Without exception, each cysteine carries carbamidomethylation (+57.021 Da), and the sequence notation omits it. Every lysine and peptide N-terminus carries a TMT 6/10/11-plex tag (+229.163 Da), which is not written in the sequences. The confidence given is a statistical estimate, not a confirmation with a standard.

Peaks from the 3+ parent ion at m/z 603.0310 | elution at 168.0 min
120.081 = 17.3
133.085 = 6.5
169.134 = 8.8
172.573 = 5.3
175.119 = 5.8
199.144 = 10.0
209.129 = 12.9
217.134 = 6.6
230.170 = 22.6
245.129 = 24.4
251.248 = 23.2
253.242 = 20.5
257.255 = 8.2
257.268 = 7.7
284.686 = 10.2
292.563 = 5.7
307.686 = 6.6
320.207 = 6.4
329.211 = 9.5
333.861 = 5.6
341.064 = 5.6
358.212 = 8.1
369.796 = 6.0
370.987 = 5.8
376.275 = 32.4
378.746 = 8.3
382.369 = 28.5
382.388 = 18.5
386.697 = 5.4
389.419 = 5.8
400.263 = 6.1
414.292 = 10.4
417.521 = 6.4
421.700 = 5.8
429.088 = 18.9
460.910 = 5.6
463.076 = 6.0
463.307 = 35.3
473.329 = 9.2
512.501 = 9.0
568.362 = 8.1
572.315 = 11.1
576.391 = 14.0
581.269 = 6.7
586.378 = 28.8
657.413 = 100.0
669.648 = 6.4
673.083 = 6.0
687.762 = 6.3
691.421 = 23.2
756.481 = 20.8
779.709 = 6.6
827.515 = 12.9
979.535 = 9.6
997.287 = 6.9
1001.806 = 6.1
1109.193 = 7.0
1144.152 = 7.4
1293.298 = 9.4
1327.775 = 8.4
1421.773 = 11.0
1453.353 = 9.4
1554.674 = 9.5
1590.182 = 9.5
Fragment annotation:
* 376.275 = y1
* 463.307 = y2
* 576.391 = y3
* 691.421 = y4
* 414.292 = b2
* 586.378 = b4
* 657.413 = b5
* 756.481 = b6
* 827.515 = b7
* 568.362 = b4-H2O
* 120.081 = immonium F
* 230.170 = whole tag
Rank 1: IAATAVAAAFDLSK
Confidence: near certain, 99%
PTMs: only the fixed ones
Formula: C77[13C]8H141N17[15N]2O23
Calculated mass: 1806.0657 Da
Intensity explained: 40%
Bond coverage: 9 of 13
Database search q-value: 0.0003
Source protein: Acetylserotonin O-methyltransferase-like (A0A3Q2G6K0)
Protein positions: 466-479
Organism: Cyprinodon variegatus
Measured neutral mass: 1806.071 Da

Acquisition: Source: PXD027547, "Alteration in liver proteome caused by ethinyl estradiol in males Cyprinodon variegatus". Source organism: Cyprinodon variegatus. The sample: run type: fraction series; material: liver; sex: male; TMT mix: 5 ethinyl estradiol 100 ng/L pools and 5 solvent control (DMSO) pools; time: 7 days exposure. Protease: trypsin. Acquisition was done on LTQ Orbitrap Elite.